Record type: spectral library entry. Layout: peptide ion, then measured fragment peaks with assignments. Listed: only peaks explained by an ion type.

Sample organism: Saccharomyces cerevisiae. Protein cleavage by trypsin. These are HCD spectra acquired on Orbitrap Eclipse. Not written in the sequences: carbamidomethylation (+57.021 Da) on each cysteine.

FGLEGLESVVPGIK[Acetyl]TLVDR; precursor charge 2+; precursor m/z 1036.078
(171.1135 | 2) [int GL]
(175.1193 | 12) [y1]
(205.0974 | 5) [b2]
(215.1394 | 2) [int TL]
(243.1345 | 4) [int LE]
(254.1510 | 2) [int VPG]
(282.1458 | 3) [int GLE-H2O]
(290.1467 | 2) [y2]
(300.1563 | 8) [int GLE]
(318.1820 | 6) [b3]
(357.1780 | 3) [int GLEG]
(389.2159 | 2) [y3]
(419.2310 | 2) [a4]
(429.2120 | 2) [b4-H2O]
(438.2714 | 2) [int PGIK[Acetyl]]
(442.2675 | 2) [int GIK[Acetyl]T]
(447.2249 | 4) [b4]
(476.2501 | 3) [a5]
(486.2360 | 2) [b5-H2O]
(502.3008 | 2) [y4]
(504.2458 | 4) [b5]
(520.8093 | 2) [y9 2+]
(521.3108 | 2) [y9 2+ isotope]
(589.3352 | 6) [a6]
(603.3481 | 4) [y5]
(617.3287 | 4) [b6]
(728.3661 | 2) [b7-H2O]
(746.3749 | 3) [b7]
(773.4520 | 5) [y6]
(815.3932 | 3) [b8-H2O]
(914.4617 | 2) [b9-H2O]
(943.5571 | 5) [y8]
(1023.5858 | 6) [y9-NH3]
(1040.6101 | 100) [y9]
(1121.6664 | 2) [y10-H2O]
(1139.6780 | 38) [y10]
(1238.7469 | 13) [y11]
(1325.7804 | 26) [y12]
(1436.8063 | 3) [y13-H2O]
(1454.8247 | 26) [y13]
(1567.9055 | 5) [y14]
(1624.9288 | 13) [y15]
P(correct): 0.99

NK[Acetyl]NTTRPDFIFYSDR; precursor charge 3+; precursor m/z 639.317
(175.1196 | 18) [y1]
(213.0879 | 2) [int PD]
(216.0990 | 2) [int NT]
(268.1301 | 6) [b2-NH3]
(285.1571 | 28) [b2]
(360.1537 | 4) [y3-NH3]
(377.1791 | 9) [y3]
(379.2025 | 2) [b6 2+]
(399.1995 | 3) [b3]
(473.2475 | 3) [int NTTR]
(485.2421 | 2) [b8 2+]
(540.2432 | 20) [y4]
(558.7764 | 2) [b9 2+]
(559.2809 | 3) [b9 2+ isotope]
(658.3269 | 4) [y10 2+]
(658.8292 | 4) [y10 2+ isotope]
(687.3118 | 42) [y5]
(708.8506 | 11) [y11 2+]
(709.3518 | 11) [y11 2+ isotope]
(759.3746 | 27) [y12 2+]
(800.3954 | 8) [y6]
(807.3909 | 10) [y13-H2O 2+]
(807.8870 | 20) [y13-NH3 2+]
(816.3964 | 100) [y13 2+]
(901.4490 | 11) [y14 2+]
(947.4642 | 15) [y7]
(969.4764 | 5) [b8]
(1099.5243 | 3) [b9-NH3]
(1116.5483 | 6) [b9]
(1159.5444 | 17) [y9]
(1229.6282 | 3) [b10]
P(correct): 0.99

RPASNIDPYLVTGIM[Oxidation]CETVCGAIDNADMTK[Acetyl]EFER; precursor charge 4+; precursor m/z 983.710
(175.1193 | 32) [y1]
(304.1631 | 12) [y2]
(426.2219 | 18) [b8 2+]
(451.2307 | 17) [y3]
(564.2978 | 21) [b10 2+]
(580.2734 | 18) [y4]
(639.3563 | 11) [b6]
(750.3806 | 23) [y5]
(754.3854 | 75) [b7]
(851.4288 | 38) [b8]
(1014.5019 | 54) [b9]
(1097.4948 | 42) [y8]
(1127.5862 | 37) [b10]
(1168.5299 | 15) [y9]
(1226.6562 | 27) [b11]
(1282.5789 | 18) [y10]
(1309.6925 | 29) [b12-H2O]
(1327.6993 | 13) [b12]
(1328.7015 | 14) [b12 isotope]
(1366.7162 | 100) [b13-H2O]
(1397.6049 | 43) [y11]
(1510.7009 | 19) [y12]
(1638.7502 | 16) [y14]
(1798.7822 | 14) [y15]
P(correct): 0.99